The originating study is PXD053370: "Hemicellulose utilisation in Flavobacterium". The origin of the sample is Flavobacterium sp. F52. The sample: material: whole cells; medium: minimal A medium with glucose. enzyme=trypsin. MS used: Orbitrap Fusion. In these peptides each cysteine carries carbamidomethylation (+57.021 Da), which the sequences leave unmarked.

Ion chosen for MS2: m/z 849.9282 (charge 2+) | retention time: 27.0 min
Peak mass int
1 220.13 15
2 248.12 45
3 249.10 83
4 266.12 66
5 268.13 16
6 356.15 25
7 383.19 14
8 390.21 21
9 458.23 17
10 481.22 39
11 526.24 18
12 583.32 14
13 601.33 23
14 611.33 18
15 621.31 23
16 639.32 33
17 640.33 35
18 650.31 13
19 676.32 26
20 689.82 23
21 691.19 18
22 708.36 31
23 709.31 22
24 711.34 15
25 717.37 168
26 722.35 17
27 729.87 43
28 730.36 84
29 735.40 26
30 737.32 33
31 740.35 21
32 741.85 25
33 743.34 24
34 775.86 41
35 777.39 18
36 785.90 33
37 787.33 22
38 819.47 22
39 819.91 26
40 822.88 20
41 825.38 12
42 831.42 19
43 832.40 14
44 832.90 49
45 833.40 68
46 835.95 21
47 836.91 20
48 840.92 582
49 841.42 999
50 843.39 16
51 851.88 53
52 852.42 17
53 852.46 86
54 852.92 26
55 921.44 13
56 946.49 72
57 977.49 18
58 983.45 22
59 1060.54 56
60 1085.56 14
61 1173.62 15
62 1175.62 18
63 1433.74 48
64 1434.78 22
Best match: QHPYLNLDTNINTR, very high
Modified residues: none; Share of listed intensity explained: 62%; Bond coverage: 7 of 13; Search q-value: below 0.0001; Neutral mass: 1697.842 Da; Order not fixed by the main ion series: P3-Y4, D8-I11, N12-R14
Peak assignments: 266.12 = b2 | 390.21 = y3 | 526.24 = b4 | 601.33 = internal PYLNL | 621.31 = b5-H2O | 639.32 = b5 | 708.36 = y12-H2O^2 | 717.37 = y12^2 | 777.39 = y13-NH3^2 | 785.90 = y13^2 | 833.40 = y7 | 840.92 = p-H2O^2 | 841.42 = p-NH3^2 | 946.49 = y8 | 1173.62 = y10 | 1433.74 = y12